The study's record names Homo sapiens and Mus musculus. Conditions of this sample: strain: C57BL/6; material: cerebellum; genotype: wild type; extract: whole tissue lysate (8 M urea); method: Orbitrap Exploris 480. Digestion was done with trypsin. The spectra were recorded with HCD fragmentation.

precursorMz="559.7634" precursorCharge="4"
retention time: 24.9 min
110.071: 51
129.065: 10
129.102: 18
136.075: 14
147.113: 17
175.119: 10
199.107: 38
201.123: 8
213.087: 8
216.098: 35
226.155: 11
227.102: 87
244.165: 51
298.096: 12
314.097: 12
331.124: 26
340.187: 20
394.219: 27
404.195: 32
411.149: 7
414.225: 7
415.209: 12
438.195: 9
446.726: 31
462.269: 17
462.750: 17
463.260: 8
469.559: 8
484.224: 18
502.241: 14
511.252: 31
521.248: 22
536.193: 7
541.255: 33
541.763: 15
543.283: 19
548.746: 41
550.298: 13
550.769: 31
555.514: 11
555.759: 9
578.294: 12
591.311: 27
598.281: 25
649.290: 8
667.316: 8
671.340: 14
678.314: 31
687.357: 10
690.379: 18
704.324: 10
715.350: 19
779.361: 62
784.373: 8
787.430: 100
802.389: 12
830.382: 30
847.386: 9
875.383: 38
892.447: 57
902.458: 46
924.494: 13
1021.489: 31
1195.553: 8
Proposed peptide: RFFESYHEVPDGTQCHRK
How sure: 0.99
Formula: C98H142N30O29S | Matched intensity: 23% | Backbone bonds with an ion: 9 of 17 | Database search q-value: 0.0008 | Protein: NADH dehydrogenase [ubiquinone] 1 alpha subcomplex subunit 11 (Ndufa11, Q9D8B4) | Location: 4-21 | Organism: Mus musculus | Observed mass: 2235.024 Da | Stretches of unproven order: R1-S5, P10-D11, G12-T13, C15-R17
Annotated peaks: 110.07 (Imm-H) | 129.10 (y1-H2O) | 136.08 (Imm-Y) | 147.11 (y1) | 415.21 (y7^2) | 469.56 (y12^3) | 484.22 (b7^2) | 521.25 (y9^2) | 543.28 (y4) | 548.75 (b8^2) | 598.28 (b9^2) | 667.32 (b5) | 671.34 (y5) | 704.32 (b11^2) | 802.39 (a6) | 830.38 (b6) | 847.39 (b14^2) | 1195.55 (b9)